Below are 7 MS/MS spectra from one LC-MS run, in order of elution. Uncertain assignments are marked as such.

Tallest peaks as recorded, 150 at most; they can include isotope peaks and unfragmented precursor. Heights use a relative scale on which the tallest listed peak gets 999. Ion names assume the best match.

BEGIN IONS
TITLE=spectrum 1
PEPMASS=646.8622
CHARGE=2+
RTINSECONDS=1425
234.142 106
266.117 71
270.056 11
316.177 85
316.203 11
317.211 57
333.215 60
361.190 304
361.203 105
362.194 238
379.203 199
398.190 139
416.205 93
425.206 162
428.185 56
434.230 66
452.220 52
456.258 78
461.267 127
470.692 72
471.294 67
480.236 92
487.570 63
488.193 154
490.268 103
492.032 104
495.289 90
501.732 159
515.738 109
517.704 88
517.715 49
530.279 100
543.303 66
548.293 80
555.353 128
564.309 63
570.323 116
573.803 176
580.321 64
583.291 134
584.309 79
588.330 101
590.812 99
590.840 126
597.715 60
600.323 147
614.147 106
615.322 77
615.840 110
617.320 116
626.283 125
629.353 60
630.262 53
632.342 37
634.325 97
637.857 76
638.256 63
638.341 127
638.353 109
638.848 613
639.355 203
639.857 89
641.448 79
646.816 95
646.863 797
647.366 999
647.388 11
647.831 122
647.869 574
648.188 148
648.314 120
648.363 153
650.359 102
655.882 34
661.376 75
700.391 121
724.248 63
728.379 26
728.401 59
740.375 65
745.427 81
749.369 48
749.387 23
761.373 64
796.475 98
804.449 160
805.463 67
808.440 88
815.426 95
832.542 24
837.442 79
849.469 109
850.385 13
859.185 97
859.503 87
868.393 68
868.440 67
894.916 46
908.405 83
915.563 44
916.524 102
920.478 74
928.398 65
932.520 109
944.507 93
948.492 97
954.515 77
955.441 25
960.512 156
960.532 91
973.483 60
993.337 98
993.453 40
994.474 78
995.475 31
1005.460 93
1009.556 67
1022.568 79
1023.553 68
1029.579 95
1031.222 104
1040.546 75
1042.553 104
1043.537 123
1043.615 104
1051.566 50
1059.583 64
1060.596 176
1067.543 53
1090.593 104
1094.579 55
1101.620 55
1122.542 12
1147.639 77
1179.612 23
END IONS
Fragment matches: y2 (234.142), y3 (333.215), y4 (461.267), y5 (548.293), y6 (661.376), b2 (266.117), b3 (379.203), b6 (632.342), b7 (745.427), b9 (960.532), b10 (1059.583), b11++ (573.803), y3-NH3 (316.177), y5-H2O (530.279), b3-H2O (361.203), b5-H2O (543.303), b6-NH3 (615.322), b7-NH3 (728.401), b8-NH3 (815.426), b10-NH3 (1042.553), a9 (932.520), parent-H2O++ (637.857), parent-NH3++ (638.353), parent++ (646.863), parent++ iso1 (647.366), parent++ iso2 (647.869)
Candidate: HQILS(-18.01)ALSQVSK (confidence 80%); or other (confidence 20%)

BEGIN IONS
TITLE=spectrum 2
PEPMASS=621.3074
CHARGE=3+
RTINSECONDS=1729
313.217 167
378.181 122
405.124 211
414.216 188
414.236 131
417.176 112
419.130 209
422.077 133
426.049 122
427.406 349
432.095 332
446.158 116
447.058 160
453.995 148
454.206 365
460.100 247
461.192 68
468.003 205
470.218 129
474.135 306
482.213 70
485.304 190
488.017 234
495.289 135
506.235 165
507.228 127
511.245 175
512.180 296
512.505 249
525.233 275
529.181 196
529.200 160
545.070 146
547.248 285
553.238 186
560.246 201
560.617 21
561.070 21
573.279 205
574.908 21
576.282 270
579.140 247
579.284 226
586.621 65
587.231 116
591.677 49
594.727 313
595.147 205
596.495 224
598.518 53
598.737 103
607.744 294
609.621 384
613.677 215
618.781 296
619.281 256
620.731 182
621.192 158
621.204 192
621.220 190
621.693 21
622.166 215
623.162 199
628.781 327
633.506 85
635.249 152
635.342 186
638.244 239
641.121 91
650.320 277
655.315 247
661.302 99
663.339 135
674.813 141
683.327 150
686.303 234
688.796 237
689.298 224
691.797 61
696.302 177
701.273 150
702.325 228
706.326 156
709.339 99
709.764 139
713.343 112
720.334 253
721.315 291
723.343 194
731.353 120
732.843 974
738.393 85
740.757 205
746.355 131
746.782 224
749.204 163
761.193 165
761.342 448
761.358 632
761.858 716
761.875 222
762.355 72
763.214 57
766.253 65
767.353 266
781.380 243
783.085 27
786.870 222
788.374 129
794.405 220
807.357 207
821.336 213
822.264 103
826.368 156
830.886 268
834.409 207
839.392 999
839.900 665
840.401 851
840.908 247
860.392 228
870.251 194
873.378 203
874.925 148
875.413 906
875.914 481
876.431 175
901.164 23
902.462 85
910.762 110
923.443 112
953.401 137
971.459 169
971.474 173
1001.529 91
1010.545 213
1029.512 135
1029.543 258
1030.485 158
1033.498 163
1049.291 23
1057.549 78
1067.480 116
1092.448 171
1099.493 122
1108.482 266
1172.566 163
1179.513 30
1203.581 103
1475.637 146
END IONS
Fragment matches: y4 (506.235), y6 (720.334), y10++ (618.781), y11++ (683.327), y12++ (732.843), y13++ (761.358), y15++ (839.392), y16++ (874.925), b10 (1029.512), y6-H2O (702.325), y11-NH3++ (674.813), y15-NH3++ (830.886), y10++ iso1 (619.281), y13++ iso1 (761.858), y13++ iso2 (762.355), y15++ iso1 (839.900), y15++ iso2 (840.401), y15++ iso3 (840.908)
Candidate: LAGVGVEHEHLVDC(+57.02)AQK (confidence 99%)
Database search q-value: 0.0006

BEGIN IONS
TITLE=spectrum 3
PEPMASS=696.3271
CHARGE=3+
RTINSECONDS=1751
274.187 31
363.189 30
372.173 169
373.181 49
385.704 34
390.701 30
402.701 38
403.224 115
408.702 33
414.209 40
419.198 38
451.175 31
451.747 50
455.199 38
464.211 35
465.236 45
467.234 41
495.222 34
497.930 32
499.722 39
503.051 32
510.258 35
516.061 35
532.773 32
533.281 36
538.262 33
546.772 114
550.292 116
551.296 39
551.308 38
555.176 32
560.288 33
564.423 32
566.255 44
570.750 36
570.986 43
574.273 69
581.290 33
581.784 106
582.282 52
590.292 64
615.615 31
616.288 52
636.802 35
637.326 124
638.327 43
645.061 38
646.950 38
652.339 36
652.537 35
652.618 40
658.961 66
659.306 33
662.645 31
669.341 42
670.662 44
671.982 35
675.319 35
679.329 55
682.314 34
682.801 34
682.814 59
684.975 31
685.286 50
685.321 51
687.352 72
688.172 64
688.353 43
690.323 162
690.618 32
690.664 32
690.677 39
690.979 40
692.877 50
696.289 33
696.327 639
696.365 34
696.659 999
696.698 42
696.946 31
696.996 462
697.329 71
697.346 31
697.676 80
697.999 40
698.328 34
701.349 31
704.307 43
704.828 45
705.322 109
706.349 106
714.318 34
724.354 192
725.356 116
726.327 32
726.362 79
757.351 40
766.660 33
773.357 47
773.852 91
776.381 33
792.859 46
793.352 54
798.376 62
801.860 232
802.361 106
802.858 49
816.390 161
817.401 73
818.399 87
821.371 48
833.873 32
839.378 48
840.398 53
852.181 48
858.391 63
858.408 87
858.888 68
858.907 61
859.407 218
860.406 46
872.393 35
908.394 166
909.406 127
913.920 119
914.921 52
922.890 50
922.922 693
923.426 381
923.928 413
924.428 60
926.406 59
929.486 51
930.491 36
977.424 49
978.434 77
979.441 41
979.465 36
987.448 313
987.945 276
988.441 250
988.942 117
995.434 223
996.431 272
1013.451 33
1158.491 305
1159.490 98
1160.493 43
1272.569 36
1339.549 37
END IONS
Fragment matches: y2 (274.187), y3 (403.224), y4 (550.292), y5 (637.326), y6 (724.354), y7 (839.378), y8 (908.394), y9 (995.434), y10 (1158.491), y12++ (704.828), y13++ (773.357), y14++ (801.860), y15++ (858.408), y16++ (922.922), y16+++ (615.615), y17++ (987.448), b3 (372.173), b6 (679.329), b7 (816.390), b7++ (408.702), b8 (929.486), b8++ (465.236), b9++ (546.772), b10++ (590.292), b12++ (682.314), y4-NH3 (533.281), y6-H2O (706.349), y7-H2O (821.371), y9-H2O (977.424), y10-H2O++ (570.750), y14-H2O++ (792.859), y14-NH3++ (793.352), y16-H2O++ (913.920), y17-H2O++ (978.434), b7-H2O (798.376), b10-H2O++ (581.290), b15-H2O++ (833.873), parent-H2O+++ (690.323), parent+++ (696.327), int. HIY (414.209), int. SSFE (451.175), b3 iso1 (373.181), y4 iso1 (551.296), y5 iso1 (638.327), parent-H2O+++ iso1 (690.664), parent+++ iso1 (696.659), parent+++ iso2 (696.996), parent+++ iso3 (697.329), y6 iso1 (725.356), y6 iso2 (726.362), y14++ iso1 (802.361), y14++ iso2 (802.858), b7 iso1 (817.401), y15++ iso1 (858.907), y16++ iso1 (923.426), y16++ iso2 (923.928), y16++ iso3 (924.428), b8 iso1 (930.491), y17++ iso1 (987.945), y17++ iso2 (988.441), y17++ iso3 (988.942), y9 iso1 (996.431), y10 iso1 (1159.490), y10 iso2 (1160.493)
Candidate: LEELGHHIYSS(-18.01)DSSFEVR (confidence 45%); or LEELGHHIYS(-18.01)SDSSFEVR (confidence 25%); or LEELGHHIYSSD(-18.01)SSFEVR (confidence 20%)

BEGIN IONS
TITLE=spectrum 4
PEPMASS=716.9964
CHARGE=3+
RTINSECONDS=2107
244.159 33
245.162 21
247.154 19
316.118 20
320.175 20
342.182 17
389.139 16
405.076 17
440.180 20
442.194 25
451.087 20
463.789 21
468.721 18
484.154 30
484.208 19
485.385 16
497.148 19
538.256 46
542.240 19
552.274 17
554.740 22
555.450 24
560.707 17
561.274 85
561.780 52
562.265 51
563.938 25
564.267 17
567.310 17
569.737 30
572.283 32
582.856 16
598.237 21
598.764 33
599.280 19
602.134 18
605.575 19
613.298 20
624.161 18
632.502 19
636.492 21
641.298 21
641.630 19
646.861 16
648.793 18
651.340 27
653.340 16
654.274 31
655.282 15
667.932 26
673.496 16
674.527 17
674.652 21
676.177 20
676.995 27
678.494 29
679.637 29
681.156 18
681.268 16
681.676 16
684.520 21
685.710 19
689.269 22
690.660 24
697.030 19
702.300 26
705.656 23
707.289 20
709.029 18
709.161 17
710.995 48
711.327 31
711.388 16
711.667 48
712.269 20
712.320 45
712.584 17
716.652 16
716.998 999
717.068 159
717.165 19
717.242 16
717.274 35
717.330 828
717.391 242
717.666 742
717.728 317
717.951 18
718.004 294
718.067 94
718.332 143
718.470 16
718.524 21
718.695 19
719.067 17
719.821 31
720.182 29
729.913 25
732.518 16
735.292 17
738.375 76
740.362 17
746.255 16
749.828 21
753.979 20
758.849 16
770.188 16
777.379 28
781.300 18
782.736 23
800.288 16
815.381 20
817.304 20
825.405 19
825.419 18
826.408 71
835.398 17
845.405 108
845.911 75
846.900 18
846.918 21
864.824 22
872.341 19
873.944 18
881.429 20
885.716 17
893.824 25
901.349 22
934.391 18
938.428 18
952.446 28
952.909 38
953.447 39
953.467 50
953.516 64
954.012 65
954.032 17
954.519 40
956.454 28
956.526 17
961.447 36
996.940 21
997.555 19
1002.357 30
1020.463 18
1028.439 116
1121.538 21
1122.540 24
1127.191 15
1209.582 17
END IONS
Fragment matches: y4 (538.256), y5 (651.340), y6 (738.375), y7 (825.405), y8 (953.467), y10 (1121.538), y10++ (561.274), y15++ (845.405), b3 (389.139), b6 (712.269), b9 (1028.439), b11++ (598.764), b14++ (749.828), y8-NH3++ (468.721), y10-H2O++ (552.274), b7-H2O (781.300), b10-NH3++ (554.740), b12-NH3++ (654.274), parent-H2O+++ (710.995), parent+++ (716.998), int. DC(+57.02)AH (484.154), y10++ iso1 (561.780), parent-H2O+++ iso1 (711.327), parent-H2O+++ iso2 (711.667), y15++ iso1 (845.911), y10 iso1 (1122.540)
Candidate: LDC(+57.02)AHDSTKPAQSSLYEAR (confidence 99%)
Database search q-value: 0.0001

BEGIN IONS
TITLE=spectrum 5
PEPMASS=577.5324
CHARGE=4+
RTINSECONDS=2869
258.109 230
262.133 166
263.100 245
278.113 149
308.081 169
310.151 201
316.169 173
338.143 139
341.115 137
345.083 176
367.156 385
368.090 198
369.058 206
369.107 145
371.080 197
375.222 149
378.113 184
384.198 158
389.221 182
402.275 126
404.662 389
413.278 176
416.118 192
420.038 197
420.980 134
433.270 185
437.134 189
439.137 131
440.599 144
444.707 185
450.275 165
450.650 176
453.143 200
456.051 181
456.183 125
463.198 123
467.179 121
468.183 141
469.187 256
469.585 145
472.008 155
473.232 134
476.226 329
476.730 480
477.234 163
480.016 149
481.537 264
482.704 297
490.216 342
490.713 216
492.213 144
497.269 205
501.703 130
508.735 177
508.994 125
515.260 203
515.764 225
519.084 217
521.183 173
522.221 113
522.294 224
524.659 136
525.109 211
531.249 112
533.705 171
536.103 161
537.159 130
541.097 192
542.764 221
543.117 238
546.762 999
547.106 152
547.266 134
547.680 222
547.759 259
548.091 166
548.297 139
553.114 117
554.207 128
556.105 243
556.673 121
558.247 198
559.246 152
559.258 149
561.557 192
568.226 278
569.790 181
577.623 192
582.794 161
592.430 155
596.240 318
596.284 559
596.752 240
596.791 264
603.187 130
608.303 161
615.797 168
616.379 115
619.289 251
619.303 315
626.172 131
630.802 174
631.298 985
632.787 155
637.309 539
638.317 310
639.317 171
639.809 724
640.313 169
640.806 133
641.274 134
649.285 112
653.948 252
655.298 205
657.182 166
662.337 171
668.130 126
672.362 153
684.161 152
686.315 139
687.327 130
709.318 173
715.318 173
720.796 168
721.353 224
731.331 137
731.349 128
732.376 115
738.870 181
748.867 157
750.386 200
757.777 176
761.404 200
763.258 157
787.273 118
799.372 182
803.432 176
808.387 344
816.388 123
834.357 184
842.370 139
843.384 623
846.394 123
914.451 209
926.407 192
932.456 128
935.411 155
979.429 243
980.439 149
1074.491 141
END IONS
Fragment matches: y2 (262.133), y3 (375.222), y4 (522.294), y5 (637.309), y6 (750.386), y8 (932.456), y9++ (515.260), y11++ (608.303), b3 (384.198), b7 (842.370), b8 (979.429), b8++ (490.216), b9++ (546.762), b10++ (596.284), b11++ (639.809), y5-H2O (619.303), y5-H2O++ (310.151), y6-H2O (732.376), y7-H2O (803.432), y8-H2O (914.451), b9-H2O (1074.491), b11-H2O++ (630.802), b11-NH3++ (631.298), int. SPE(-18.01)A (367.156), int. HSEN (468.183), int. PE(-18.01)ALDF (655.298), b8++ iso1 (490.713), y9++ iso1 (515.764), b9++ iso1 (547.266), b10++ iso1 (596.791), y5 iso1 (638.317), y5 iso2 (639.317), b11++ iso1 (640.313), b8 iso1 (980.439)
Candidate: FVHSENQHLVSPE(-18.01)ALDFLDK (confidence 25%); or FVHSENQHLVSPEALD(-18.01)FLDK (confidence 10%); or other (confidence 65%)

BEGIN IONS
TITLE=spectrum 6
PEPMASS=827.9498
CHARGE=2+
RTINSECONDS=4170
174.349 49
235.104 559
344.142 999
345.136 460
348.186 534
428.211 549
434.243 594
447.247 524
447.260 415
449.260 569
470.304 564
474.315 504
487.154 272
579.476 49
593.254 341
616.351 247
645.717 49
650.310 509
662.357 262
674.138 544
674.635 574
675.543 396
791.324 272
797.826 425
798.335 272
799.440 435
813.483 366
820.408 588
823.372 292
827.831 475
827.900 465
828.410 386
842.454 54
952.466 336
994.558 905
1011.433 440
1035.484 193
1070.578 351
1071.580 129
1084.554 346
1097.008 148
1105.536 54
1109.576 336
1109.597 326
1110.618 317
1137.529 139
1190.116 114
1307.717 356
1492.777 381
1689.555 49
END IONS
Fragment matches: y4 (470.304), y8++ (449.260), y9 (994.558), y10 (1109.597), y12 (1307.717), b2 (235.104), b3 (348.186), b4 (447.260), b10 (1070.578), int. QALD (428.211), b10 iso1 (1071.580)
Candidate: SFLVVDPQALDPVVR (confidence 99%)
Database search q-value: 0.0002

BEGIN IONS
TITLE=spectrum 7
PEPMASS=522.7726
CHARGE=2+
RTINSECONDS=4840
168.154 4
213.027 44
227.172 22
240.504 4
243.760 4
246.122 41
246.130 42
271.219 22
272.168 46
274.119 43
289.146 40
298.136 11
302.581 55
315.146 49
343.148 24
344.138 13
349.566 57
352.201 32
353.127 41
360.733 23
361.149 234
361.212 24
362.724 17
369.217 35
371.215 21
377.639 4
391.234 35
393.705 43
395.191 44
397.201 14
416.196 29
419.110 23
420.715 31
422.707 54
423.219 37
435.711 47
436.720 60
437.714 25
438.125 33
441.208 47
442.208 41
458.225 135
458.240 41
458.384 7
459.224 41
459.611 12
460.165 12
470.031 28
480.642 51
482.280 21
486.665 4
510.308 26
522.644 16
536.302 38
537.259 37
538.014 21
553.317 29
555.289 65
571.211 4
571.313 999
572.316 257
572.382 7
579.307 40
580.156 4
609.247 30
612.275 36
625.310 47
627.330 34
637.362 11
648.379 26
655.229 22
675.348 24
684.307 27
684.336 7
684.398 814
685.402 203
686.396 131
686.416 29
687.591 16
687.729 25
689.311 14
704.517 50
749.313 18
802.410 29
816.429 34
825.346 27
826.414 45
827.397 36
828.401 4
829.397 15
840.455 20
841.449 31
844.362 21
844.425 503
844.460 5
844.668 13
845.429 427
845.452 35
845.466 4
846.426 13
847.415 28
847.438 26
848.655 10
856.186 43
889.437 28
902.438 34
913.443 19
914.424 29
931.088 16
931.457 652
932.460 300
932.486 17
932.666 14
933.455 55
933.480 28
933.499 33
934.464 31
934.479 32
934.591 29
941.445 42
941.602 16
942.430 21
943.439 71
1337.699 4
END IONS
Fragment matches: y5 (571.313), y6 (684.398), y8 (931.457), b2 (274.119), b3 (361.149), y8-H2O (913.443), y8-NH3 (914.424), b5-H2O (555.289), a2 (246.122), int. IDS(-18.01) (298.136), int. VIDS(-18.01) (397.201), y5 iso1 (572.316), y6 iso1 (685.402), y8 iso1 (932.460)
Candidate: IC(+57.02)SLVIDS(-18.01)R (confidence 45%); or IC(+57.02)SLVID(-18.01)SR (confidence 40%); or other (confidence 15%)

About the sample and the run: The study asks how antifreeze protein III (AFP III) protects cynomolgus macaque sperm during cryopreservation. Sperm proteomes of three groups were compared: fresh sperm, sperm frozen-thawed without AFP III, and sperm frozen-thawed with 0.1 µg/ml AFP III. Recorded for this sample: organism: Macaca fascicularis; material: sperm. enzyme=trypsin. The spectra were recorded on timsTOF Pro.